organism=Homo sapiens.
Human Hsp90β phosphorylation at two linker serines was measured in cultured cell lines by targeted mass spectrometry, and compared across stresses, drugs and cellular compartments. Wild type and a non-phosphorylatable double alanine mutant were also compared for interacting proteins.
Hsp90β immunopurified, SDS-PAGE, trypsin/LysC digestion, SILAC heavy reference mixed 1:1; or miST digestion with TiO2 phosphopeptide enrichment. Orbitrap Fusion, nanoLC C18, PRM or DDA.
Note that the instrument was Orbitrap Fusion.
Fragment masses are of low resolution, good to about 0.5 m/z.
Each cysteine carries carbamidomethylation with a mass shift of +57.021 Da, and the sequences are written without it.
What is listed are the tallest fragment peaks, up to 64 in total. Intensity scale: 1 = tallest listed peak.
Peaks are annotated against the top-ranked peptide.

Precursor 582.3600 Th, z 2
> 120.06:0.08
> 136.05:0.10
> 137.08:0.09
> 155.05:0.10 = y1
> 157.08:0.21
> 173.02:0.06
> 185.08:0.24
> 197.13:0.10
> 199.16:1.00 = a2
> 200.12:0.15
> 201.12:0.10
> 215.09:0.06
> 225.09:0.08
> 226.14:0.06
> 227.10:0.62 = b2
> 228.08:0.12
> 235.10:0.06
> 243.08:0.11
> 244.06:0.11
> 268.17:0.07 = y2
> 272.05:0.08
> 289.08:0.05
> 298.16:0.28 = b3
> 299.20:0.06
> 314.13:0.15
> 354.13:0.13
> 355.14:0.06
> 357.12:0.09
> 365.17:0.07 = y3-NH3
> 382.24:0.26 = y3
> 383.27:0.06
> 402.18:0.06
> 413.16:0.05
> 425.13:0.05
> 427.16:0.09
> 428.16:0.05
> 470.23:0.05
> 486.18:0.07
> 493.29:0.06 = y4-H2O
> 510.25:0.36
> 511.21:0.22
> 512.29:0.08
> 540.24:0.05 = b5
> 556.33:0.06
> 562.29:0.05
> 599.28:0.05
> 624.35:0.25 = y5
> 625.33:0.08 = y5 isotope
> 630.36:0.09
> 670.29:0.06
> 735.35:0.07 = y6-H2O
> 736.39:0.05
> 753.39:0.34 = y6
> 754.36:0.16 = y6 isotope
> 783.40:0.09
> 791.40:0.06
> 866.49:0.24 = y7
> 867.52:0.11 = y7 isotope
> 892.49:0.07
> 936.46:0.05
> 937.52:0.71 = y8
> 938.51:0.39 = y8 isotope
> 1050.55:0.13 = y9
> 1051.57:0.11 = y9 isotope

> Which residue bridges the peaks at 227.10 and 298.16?
The gap comes to 71.06. The residue that fits is alanine (A), residue mass 71.04.

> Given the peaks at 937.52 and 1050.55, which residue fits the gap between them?
The separation is 113.03, consistent with leucine or isoleucine (L/I) at residue mass 113.08.

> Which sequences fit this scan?
ILAIELENLK[+8.0142] (confident, 99%)